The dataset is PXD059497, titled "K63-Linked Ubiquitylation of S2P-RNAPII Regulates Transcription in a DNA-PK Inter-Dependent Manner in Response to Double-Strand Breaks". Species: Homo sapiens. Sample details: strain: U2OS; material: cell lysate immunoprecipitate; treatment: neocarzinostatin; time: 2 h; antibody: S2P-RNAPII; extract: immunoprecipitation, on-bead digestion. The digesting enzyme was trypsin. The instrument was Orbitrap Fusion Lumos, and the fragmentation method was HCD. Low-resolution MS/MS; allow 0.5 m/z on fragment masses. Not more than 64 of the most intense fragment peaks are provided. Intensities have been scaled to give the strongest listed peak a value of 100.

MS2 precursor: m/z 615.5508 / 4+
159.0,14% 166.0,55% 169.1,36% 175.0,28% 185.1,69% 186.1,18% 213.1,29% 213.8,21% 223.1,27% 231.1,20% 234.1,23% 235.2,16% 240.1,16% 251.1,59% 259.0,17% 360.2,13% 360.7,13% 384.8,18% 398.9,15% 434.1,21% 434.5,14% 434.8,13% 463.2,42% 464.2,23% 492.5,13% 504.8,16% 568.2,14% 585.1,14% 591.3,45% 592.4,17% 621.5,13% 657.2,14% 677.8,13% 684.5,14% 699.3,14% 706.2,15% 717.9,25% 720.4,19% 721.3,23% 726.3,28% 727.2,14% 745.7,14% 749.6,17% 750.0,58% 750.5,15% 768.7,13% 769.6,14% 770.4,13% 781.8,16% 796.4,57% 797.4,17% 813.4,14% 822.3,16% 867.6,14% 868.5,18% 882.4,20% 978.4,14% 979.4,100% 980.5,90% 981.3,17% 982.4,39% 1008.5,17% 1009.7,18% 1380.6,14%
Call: LVPVERNAEPDEQDFEKSNSR
Confidence: firm
PTMs: none; Monoisotopic mass: 2458.1724 Da; Mass error: +0.7 ppm; Share of listed intensity explained: 31%; Bonds covered: 10 of 20; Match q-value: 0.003; Protein match: Elongin-A (ELOA, Q14241); Taxon: Homo sapiens; Observed mass: 2458.174 Da
What each peak is:
ion	m/z
y(1)	175.0
a(2)	185.1
b(2)	213.1
y(6)(2+)	360.7
y(7)(2+)	434.1
y(4)	463.2
b(9)(2+)	504.8
y(5)	591.3
y(5)+i	592.4
y(11)(2+)	677.8
y(17)(3+)	684.5
y(6)	720.4
y(12)(2+)	726.3
y(19)(3+)	750.0
y(13)-H2O(2+)	781.8
y(8)	982.4
b(9)	1008.5